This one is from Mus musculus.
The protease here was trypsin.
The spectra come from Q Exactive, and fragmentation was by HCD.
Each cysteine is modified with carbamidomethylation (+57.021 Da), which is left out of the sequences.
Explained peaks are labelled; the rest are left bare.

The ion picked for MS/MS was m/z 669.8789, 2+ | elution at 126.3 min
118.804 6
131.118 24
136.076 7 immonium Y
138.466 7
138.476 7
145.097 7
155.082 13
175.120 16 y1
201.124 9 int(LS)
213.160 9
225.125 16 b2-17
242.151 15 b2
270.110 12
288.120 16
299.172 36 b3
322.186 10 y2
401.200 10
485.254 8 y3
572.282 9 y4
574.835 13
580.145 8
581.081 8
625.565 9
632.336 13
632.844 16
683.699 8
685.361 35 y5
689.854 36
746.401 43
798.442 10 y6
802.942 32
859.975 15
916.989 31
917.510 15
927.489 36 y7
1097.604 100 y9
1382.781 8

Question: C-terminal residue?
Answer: Arginine [R].

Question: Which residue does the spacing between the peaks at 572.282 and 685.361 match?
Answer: The spacing comes out at 113.079. That corresponds to leucine or isoleucine (L/I), residue mass 113.084.

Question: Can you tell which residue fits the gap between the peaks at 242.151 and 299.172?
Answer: The step is 57.021; glycine (G) has residue mass 57.021 and matches it.

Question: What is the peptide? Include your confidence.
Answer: IQGLELLSYFR - very high, 99%

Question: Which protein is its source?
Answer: T cell receptor beta, variable 15 (Trbv15, A0A0A6YYE3), residues 59 to 69.

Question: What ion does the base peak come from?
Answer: You are looking at y9 at m/z 1097.604, which corresponds to the last 9 residues (GLELLSYFR), charge 1+.